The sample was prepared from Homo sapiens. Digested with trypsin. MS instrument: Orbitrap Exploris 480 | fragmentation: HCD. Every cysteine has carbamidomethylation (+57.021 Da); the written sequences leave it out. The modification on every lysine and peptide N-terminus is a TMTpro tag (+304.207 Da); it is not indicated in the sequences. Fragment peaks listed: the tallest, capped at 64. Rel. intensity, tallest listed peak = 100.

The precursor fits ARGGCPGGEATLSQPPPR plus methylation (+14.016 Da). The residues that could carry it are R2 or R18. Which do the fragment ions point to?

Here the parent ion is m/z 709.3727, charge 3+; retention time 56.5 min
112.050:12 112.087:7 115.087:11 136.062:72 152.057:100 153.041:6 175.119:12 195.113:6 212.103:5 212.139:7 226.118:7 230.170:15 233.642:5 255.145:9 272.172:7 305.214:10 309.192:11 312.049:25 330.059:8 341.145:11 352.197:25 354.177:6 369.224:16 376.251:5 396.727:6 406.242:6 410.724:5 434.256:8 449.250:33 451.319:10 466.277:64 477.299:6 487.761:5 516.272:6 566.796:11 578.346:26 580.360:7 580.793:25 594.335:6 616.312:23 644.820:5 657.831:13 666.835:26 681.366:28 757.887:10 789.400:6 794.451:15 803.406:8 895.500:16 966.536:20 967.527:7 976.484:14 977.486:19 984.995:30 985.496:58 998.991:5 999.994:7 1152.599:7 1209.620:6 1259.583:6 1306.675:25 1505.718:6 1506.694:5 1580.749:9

The modified residue is R2: AR(+14.02)GGCPGGEATLSQPPPR. Ion evidence (y4 at 466.277, b11²⁺ at 666.835 and y6 at 681.366) fits R2, not R18.

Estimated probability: 90%
Fragment ions: 466.277 -> y4, 449.250 -> y4-NH3, 681.366 -> y6, 666.835 -> b11²⁺, 352.197 -> y3-NH3, 580.793 -> b9²⁺, 1306.675 -> y13, 616.312 -> b10²⁺, 966.536 -> y9, 895.500 -> y8, 369.224 -> y3, 794.451 -> y7, 657.831 -> b11-H2O²⁺, 175.119 -> y1, 341.145 -> int PGGE, 757.887 -> b13-H2O²⁺, 305.214 -> intact tag, 1580.749 -> y16, 255.145 -> y2-NH3, 1152.599 -> y11, 226.118 -> int QP, 272.172 -> y2, 112.087 -> immonium R-NH3, 1505.718 -> y15-H2O, 1209.620 -> y12, 594.335 -> y5, 195.113 -> int PP, 516.272 -> b8²⁺, 410.724 -> b5²⁺, 1506.694 -> y15-NH3, 212.103 -> int PGG, 487.761 -> b7²⁺, 376.251 -> b1, 233.642 -> y4²⁺